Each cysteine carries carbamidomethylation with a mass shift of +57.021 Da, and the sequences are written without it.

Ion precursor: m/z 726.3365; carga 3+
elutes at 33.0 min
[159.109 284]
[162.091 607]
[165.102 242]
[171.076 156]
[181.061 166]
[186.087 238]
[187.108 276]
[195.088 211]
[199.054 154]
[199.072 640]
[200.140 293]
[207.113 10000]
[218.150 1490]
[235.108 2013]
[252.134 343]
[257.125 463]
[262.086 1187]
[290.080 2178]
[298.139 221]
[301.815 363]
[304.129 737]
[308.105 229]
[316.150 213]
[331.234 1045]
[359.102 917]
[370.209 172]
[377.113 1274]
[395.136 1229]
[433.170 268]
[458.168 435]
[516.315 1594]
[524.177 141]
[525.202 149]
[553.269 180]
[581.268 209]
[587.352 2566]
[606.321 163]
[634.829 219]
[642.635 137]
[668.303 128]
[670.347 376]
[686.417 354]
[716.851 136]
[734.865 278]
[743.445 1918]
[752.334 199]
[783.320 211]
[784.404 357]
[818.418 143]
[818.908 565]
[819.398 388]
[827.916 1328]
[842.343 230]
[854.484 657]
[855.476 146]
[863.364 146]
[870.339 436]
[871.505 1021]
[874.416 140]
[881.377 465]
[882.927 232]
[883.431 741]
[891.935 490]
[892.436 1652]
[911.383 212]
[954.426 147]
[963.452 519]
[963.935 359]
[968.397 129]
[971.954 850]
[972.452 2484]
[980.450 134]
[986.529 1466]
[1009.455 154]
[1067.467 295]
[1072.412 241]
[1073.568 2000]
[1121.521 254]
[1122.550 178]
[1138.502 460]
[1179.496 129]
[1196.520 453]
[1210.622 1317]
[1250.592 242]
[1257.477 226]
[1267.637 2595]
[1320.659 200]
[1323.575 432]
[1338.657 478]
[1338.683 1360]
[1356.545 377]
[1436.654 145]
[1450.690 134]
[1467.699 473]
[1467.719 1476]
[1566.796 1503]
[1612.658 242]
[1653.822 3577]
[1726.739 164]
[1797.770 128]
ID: SFCESVEAGHSDQGVAGQIAK
How sure: high, 99%
Modifications: only the fixed ones | Formula: C90H141N27O34S | Monoisotopic mass: 2175.9855 Da | Matched intensity: 71% | Bond coverage: 17 of 20 | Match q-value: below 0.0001 | Protein match: 3'(2'),5'-bisphosphate nucleotidase (SMACR_00652, A0A8S8ZY43) | Protein positions: 310-330 | Organism: Sordaria macrospora | Residues whose order the peaks leave open: S1-F2, G17-Q18, A20-K21
What each peak is:
* 186.087 = QG internal
* 187.108 = SV internal
* 195.088 = GH internal
* 200.140 = y(2)-18
* 207.113 = a(2)
* 218.150 = y(2)
* 235.108 = b(2)
* 257.125 = AGQ internal
* 262.086 = CE-28 internal
* 290.080 = CE internal
* 298.139 = ESV-18 internal
* 308.105 = FC internal
* 316.150 = ESV internal
* 331.234 = y(3)
* 359.102 = CES-18 internal
* 370.209 = AGQI internal
* 377.113 = CES internal
* 395.136 = b(3)
* 516.315 = y(5)
* 524.177 = b(4)
* 587.352 = y(6)
* 686.417 = y(7)
* 743.445 = y(8)
* 818.418 = y(17)-18(2+)
* 818.908 = y(17)-17(2+)
* 854.484 = y(9)-17
* 871.505 = y(9)
* 882.927 = y(18)-18(2+)
* 883.431 = y(18)-17(2+)
* 891.935 = y(18)(2+)
* 963.452 = y(19)-17(2+)
* 971.954 = y(19)(2+)
* 986.529 = y(10)
* 1073.568 = y(11)
* 1210.622 = y(12)
* 1267.637 = y(13)
* 1320.659 = y(14)-18
* 1338.683 = y(14)
* 1450.690 = y(15)-17
* 1467.719 = y(15)
* 1566.796 = y(16)
* 1653.822 = y(17)

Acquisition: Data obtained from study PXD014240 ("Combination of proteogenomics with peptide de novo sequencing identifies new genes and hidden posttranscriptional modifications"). Sample species: Sordaria macrospora. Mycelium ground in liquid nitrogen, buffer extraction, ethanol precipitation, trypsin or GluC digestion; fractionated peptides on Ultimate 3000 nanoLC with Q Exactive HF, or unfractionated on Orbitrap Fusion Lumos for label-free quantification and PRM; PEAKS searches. The protease used was trypsin.